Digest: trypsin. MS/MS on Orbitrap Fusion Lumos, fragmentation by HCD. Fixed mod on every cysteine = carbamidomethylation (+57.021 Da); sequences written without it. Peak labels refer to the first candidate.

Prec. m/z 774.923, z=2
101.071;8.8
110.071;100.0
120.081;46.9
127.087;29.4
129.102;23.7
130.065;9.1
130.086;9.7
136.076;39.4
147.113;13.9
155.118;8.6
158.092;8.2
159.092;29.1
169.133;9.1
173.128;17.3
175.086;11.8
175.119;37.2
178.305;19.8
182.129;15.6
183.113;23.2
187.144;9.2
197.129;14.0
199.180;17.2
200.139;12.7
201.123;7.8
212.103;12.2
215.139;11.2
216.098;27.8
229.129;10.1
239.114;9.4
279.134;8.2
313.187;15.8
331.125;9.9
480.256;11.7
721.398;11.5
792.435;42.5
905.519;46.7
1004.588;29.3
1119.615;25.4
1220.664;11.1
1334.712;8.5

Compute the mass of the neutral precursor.
The expression (m/z − 1.00728) × 2 evaluates to 1547.831 Da.

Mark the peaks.
101.071 (immonium Q), 136.076 (immonium Y), 158.092 (y1-NH3), 175.119 (y1), 187.144 (a2), 197.129 (b2-H2O), 215.139 (b2), 229.129 (y2-NH3), 313.187 (internal IAQ), 331.125 (internal NTD), 480.256 (y4), 721.398 (y6), 792.435 (y7), 905.519 (y8), 1004.588 (y9), 1119.615 (y10), 1220.664 (y11), 1334.712 (y12)

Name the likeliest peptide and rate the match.
LTNTDVIAQIAYAR (0.99)

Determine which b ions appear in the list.
b2.

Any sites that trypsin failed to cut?
Count: 0.

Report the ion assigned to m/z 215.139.
m/z 215.139, ion b2, the first 2 residues (LT), charge 1+.

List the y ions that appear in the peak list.
y1, y4, y6, y7, y8, y9, y10, y11 and y12.